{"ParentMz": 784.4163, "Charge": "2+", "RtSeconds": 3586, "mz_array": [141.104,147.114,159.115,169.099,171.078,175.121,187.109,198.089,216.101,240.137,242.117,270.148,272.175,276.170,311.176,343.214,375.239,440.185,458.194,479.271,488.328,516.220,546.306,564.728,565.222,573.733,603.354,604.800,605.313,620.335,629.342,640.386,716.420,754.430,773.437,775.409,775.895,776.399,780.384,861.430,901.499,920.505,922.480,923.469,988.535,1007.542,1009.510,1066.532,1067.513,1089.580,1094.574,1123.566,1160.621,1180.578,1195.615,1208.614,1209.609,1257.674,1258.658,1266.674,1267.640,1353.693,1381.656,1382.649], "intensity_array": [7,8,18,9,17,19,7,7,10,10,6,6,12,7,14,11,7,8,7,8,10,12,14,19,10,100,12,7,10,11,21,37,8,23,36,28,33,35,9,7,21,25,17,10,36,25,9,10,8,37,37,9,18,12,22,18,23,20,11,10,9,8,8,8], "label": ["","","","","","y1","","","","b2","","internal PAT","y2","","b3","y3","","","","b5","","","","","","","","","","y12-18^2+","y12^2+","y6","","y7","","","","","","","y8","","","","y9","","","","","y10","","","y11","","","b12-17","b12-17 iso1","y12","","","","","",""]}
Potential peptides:
1. (-17.03)-QKAPATSFNPSLAPR (firm, 99%)
Modifications: cyclisation to pyroglutamate on the N-terminus
Backbone bonds with an ion: 11 of 14
Precursor neutral mass: 1566.818 Da
Residues the ladder does not order: Q1-K2, P10-L12

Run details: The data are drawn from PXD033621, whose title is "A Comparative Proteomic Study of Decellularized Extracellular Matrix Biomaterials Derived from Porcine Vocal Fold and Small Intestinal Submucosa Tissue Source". Organism: Sus scrofa. Conditions of this sample: material: small intestinal submucosa; treatment: decellularized (commercial). The digesting enzyme was trypsin. Spectra were acquired on Orbitrap Fusion.